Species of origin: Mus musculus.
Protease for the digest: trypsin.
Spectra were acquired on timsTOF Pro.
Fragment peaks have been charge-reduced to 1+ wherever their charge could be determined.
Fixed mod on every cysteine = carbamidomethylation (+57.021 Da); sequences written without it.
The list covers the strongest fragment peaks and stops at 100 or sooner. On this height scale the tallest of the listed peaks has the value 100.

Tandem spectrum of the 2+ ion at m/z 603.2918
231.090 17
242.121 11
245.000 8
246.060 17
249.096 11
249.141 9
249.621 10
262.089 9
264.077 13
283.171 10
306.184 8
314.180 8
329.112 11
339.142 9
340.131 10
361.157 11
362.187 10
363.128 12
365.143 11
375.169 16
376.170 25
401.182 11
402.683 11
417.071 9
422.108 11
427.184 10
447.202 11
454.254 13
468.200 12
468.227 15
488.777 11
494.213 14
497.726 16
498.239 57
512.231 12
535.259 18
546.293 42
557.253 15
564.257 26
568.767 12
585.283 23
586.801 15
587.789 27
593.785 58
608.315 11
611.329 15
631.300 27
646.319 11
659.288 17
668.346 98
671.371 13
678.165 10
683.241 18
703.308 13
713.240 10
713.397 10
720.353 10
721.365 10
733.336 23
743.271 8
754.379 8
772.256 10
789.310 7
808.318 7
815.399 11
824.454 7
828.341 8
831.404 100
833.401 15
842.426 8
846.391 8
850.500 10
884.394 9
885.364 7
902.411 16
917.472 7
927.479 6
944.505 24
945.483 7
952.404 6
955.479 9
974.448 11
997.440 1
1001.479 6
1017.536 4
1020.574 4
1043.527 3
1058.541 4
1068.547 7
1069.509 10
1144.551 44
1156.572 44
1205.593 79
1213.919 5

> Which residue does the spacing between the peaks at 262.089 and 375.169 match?
The peaks are 113.080 apart, matching leucine or isoleucine (L/I) with residue mass 113.084.

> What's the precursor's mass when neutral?
The value is 1204.569 Da, the product of (m/z − 1.00728) and 2.

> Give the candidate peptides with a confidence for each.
{"M[Oxidation]NLYGLHEGR": "high, 99%"}

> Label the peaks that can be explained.
498.239	y4
611.329	y5
668.346	y6
831.404	y7
944.505	y8
1058.541	y9
262.089	b2
375.169	b3
974.448	b8
927.479	y8-NH3

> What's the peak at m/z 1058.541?
Ion y9 is the peak at m/z 1058.541: the last 9 residues (NLYGLHEGR), charge 1+.

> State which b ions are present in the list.
b2, b3 and b8.

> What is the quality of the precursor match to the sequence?
Calc. m/z 603.2902, error +2.6 ppm.

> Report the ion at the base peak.
The identity of the m/z 831.404 peak is y7: the last 7 residues (YGLHEGR), charge 1+.